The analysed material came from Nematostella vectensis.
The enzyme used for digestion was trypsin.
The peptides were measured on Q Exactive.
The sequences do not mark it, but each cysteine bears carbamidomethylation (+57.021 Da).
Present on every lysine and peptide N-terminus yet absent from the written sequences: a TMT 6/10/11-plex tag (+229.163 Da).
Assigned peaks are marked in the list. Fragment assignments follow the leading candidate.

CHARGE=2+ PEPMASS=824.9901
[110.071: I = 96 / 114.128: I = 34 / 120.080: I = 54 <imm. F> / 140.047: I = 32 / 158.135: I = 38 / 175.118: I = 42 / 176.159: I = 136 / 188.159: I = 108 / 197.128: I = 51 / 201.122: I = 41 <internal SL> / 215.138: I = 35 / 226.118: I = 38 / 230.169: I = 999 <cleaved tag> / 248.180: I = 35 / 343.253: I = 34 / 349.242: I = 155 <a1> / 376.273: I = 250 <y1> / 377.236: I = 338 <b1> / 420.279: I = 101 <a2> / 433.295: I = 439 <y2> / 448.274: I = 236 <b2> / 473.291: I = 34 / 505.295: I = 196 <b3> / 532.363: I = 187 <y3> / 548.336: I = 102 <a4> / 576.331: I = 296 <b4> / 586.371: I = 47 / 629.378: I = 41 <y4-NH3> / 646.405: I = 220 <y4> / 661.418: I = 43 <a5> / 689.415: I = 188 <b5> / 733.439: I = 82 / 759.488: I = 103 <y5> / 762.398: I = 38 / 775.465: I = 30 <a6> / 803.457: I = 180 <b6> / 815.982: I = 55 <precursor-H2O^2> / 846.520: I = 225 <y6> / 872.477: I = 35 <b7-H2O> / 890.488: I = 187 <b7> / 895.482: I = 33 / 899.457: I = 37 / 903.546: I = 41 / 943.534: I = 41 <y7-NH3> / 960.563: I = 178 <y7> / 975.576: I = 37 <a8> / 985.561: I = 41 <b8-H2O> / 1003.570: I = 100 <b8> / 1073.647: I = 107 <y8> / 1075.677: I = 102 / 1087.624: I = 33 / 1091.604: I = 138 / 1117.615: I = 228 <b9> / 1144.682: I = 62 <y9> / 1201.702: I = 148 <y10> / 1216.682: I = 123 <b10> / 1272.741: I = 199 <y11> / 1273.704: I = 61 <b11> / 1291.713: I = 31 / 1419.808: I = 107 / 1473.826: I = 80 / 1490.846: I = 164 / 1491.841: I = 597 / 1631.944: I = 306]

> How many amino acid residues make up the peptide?
The peptide is 12 residues long.

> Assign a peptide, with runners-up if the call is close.
1. FAGALNSLNVGK | 0.99

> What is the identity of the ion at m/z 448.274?
m/z 448.274 is identified as b2, representing the first 2 residues (FA), charge 1+.

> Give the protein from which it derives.
Acyl-CoA synthetase short-chain family member 3, mitochondrial (NEMVEDRAFT_v1g158601, A7RH51), residues 151 to 162.

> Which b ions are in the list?
b1, b2, b3, b4, b5, b6, b7, b8, b9, b10 and b11.